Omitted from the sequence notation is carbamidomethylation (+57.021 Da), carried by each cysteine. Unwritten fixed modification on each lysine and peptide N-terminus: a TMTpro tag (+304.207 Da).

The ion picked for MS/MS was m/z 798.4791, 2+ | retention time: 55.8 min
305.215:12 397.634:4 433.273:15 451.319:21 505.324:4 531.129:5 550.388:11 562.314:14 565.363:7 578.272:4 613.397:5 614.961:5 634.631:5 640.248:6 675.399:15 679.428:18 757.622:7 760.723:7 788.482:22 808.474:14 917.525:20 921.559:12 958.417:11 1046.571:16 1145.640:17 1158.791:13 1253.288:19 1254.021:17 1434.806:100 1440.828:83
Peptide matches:
  QELLEEVK, high
Elemental formula: C59[13C]14H124N12[15N]4O22 | Calculated mass: 1594.9427 Da | Explained intensity: 41% | Bonds covered: 7 of 7 | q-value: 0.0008 | Source protein: Vasodilator-stimulated phosphoprotein (VASP, P50552) | Observed mass: 1594.944 Da | Residues the ladder does not order: none
Ions assigned:
m/z 305.22: cleaved tag
m/z 433.27: b1
m/z 451.32: y1
m/z 550.39: y2
m/z 562.31: b2
m/z 675.40: b3
m/z 679.43: y3
m/z 788.48: b4
m/z 808.47: y4
m/z 917.53: b5
m/z 921.56: y5
m/z 1046.57: b6
m/z 1145.64: b7

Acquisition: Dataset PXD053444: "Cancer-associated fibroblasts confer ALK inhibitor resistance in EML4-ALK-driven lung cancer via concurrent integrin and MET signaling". The biological source of the sample is Homo sapiens. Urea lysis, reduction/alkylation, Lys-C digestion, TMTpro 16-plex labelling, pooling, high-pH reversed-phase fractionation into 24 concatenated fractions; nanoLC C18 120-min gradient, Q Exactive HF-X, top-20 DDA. Sample details: run type: fraction series; extract: whole proteome (no phospho-enrichment); tmt channels: vehicle (DMSO) or ALK inhibitor (AL1), monoculture or coculture with fibroblasts, 4 replicates each; fraction: 11.